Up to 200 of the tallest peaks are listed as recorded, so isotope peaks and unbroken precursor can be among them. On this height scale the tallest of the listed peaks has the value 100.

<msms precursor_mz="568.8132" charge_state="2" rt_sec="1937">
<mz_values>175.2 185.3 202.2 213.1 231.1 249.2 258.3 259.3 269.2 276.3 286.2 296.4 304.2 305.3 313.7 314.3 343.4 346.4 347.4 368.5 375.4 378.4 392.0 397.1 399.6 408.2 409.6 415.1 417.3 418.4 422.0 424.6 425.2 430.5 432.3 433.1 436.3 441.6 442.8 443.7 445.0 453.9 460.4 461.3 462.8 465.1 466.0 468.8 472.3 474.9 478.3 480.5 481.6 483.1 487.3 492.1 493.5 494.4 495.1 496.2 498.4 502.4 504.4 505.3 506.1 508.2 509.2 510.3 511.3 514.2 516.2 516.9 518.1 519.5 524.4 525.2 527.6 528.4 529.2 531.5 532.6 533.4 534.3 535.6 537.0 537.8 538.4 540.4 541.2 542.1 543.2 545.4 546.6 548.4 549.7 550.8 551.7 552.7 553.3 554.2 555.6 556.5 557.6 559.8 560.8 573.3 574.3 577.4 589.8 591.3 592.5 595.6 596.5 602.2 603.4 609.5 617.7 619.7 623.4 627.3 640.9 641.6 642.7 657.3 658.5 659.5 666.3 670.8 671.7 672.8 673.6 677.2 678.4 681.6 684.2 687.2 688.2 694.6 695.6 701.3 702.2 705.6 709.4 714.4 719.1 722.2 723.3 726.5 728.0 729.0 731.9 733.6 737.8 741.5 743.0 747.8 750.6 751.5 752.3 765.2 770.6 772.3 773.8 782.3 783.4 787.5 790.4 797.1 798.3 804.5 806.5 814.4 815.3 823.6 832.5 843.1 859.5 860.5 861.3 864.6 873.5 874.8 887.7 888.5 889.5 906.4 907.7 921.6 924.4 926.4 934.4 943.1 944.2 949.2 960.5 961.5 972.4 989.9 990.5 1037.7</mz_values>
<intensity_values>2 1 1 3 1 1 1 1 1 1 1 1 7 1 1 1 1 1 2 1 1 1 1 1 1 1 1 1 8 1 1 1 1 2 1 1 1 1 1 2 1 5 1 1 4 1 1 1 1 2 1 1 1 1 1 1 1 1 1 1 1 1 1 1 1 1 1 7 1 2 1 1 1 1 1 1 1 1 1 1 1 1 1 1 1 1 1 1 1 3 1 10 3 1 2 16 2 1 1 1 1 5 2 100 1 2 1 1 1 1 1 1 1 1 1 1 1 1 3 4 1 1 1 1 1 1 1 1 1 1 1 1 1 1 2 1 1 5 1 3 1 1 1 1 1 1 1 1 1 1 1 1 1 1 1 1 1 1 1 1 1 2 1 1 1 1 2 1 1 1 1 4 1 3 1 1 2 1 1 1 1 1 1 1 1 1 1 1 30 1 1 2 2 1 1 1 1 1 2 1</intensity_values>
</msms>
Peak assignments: 347.4: y3, 510.3: y4, 623.4: y5, 694.6: y6, 823.6: y7, 924.4: y8, 462.8: y8(2+), 213.1: b2, 627.3: b6, 453.9: y8-18(2+), 559.8: parent-18(2+), 511.3: y4+i, 695.6: y6+i
Top hit: VLTEALYAEK (firm)
PTMs: none
Theoretical neutral mass: 1135.6125 Da
Backbone bonds with an ion: 6 of 9
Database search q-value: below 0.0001
Neutral mass: 1135.612 Da
Order taken from the database: V1-L2, A8-K10

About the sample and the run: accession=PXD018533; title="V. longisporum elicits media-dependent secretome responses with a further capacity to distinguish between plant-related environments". The sample was prepared from Verticillium longisporum. Conditions of this sample: strain: Vl43; material: culture supernatant (exoproteome); medium: simulated xylem medium; time: 4 days in test medium after 4 days pre-culture. Digestion enzyme: trypsin. Tandem mass spectra were obtained on LTQ Orbitrap Velos by means of CID fragmentation. Fragment m/z values are accurate only to about 0.5.